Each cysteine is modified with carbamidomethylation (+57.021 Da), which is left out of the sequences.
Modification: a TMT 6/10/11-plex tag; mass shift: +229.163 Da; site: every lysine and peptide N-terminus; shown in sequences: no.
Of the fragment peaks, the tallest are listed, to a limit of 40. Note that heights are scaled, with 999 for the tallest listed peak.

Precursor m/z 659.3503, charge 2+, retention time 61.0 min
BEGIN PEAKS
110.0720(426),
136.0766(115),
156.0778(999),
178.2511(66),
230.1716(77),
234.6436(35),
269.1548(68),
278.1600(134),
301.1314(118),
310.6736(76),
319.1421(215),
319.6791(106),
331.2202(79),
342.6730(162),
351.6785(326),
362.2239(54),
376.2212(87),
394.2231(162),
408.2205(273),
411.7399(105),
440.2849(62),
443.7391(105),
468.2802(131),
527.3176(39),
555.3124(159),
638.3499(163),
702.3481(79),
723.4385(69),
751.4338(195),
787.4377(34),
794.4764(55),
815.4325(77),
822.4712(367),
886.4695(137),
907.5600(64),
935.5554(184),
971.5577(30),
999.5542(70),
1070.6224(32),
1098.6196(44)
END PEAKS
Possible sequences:
* THSM(ox)LALYH (prob. 99%)
Chemical formula: C56[13C]4H93N14[15N]O16S
Monoisotopic mass: 1316.6750 Da
Share of listed intensity explained: 81%
Cleavages seen: 8 of 8
Species: Desulfitobacterium hafniense
Precursor neutral mass: 1316.686 Da
Residues whose order the peaks leave open: none
Matched peaks: {"156.0778": "y1", "110.0720": "Imm-H", "822.4712": "b6-CH4SO", "351.6785": "b4 2+", "408.2205": "b5 2+", "319.1421": "y2", "751.4338": "b5-CH4SO", "935.5554": "b7-CH4SO", "638.3499": "b4-CH4SO", "342.6730": "b4-H2O 2+", "555.3124": "b3", "886.4695": "b6", "468.2802": "b2", "301.1314": "y2-H2O", "136.0766": "Imm-Y", "443.7391": "b6 2+", "702.3481": "b4", "331.2202": "b1", "815.4325": "b5", "230.1716": "intact tag", "999.5542": "b7", "440.2849": "a2", "1098.6196": "b8-CH4SO", "527.3176": "a3", "787.4377": "a5", "971.5577": "a7"}

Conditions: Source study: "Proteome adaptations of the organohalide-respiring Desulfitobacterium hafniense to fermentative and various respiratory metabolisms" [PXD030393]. The analysed material came from Desulfitobacterium hafniense DCB-2. The sample: strain: DCB-2; material: cells; extract: OFF-Gel peptide fraction; fraction: 10. Protease: trypsin. Mass spectrometer Orbitrap Fusion Lumos, fragmentation HCD.